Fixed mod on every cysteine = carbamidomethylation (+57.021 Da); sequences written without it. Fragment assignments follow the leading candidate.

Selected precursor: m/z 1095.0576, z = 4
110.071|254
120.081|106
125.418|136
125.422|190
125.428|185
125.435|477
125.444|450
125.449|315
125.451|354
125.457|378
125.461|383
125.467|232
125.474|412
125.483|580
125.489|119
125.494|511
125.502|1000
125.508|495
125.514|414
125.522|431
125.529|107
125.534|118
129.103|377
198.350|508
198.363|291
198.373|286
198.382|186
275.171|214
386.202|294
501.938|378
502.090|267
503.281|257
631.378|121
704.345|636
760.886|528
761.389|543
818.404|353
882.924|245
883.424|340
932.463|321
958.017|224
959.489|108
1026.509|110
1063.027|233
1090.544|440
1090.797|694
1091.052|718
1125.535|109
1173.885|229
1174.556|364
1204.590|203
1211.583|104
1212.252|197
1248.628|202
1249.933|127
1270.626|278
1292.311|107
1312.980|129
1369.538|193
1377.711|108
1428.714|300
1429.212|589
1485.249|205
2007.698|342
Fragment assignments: 110.071 [Imm-H], 129.103 [y1-H2O], 275.171 [y2], 386.202 [y3-H2O], 503.281 [y4], 631.378 [y5], 704.345 [b12^2], 760.886 [b13^2], 761.389 [b13^2 isotope], 818.404 [b14^2], 882.924 [b15^2], 883.424 [b15^2 isotope], 932.463 [b16^2], 1090.544 [prec-NH3^4], 1090.797 [prec-NH3^4 isotope], 1091.052 [prec-NH3^4 2nd isotope], 1173.885 [b30^3], 1211.583 [b31^3], 1248.628 [y21-NH3^2], 1270.626 [b11], 1428.714 [y24^2], 1429.212 [y24^2 isotope], 1485.249 [y25^2]
Call: KGEKEQQEAIEHIDEVQNEIDRLNEQASEEILKVEQK picked at isotope +1 [85%]; or none of these [15%]
Formula: C184H303N53O70
Calculated mass: 4375.1779 Da
Intensity explained: 41%
Cleavages seen: 11 of 36

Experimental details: Source species: Homo sapiens. Recorded for this sample: material: Burkitt lymphoma cells; extract: whole proteome; method: Q Exactive LC-MS/MS. The peptides come from proteins digested with trypsin. These are HCD spectra.